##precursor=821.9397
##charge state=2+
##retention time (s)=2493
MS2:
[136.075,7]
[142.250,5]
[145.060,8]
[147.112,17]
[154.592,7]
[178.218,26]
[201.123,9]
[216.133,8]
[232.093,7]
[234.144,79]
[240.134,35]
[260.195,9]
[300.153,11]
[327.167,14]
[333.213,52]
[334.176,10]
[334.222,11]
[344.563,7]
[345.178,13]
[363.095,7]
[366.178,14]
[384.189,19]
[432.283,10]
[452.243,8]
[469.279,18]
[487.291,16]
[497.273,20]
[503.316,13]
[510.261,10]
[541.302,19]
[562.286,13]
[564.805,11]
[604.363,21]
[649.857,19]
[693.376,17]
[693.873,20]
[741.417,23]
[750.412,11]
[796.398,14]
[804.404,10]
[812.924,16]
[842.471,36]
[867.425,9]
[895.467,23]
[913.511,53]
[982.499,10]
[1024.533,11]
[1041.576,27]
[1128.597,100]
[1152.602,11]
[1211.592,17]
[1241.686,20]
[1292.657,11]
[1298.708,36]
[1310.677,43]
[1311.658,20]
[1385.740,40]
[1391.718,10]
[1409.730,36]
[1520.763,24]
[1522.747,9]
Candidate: GSLSGLSQATHTAVVSK
Chance of being right: 0.99
Modifications: none
Matched intensity: 71%
Organism: Homo sapiens
Labelled peaks: [(147.112, "y1 +K"), (234.144, "y2 +S"), (333.213, "y3 +V"), (432.283, "y4 +V"), (503.316, "y5 +A"), (604.363, "y6 +T"), (741.417, "y7 +H"), (842.471, "y8 +T"), (913.511, "y9 +A"), (1041.576, "y10 +Q"), (1128.597, "y11 +S"), (564.805, "y11^2"), (1241.686, "y12 +L"), (1298.708, "y13 +G"), (649.857, "y13^2"), (1385.740, "y14 +S"), (693.376, "y14^2"), (145.060, "b2 +GS"), (345.178, "b4 +LS"), (1211.592, "b13"), (1310.677, "b14 +V"), (1409.730, "b15 +V"), (216.133, "y2-H2O"), (1024.533, "y10-NH3"), (240.134, "b3-H2O"), (327.167, "b4-H2O"), (384.189, "b5-H2O"), (497.273, "b6-H2O"), (1292.657, "b14-H2O"), (1391.718, "b15-H2O"), (812.924, "prec-H2O^2"), (201.123, "SL internal"), (693.873, "y14^2+i")]

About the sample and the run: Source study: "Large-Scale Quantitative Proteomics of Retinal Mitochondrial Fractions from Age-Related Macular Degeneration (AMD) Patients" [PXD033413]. Source organism: Homo sapiens. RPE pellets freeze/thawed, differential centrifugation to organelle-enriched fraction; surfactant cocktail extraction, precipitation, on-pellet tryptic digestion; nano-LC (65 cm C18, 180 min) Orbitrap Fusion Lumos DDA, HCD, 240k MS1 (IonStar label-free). Recorded for this sample: material: retinal pigment epithelium, organelle-enriched fraction; clinical group: no AMD (Minnesota Grading System stage 1). Digest: trypsin. The spectra were recorded on Orbitrap Fusion Lumos.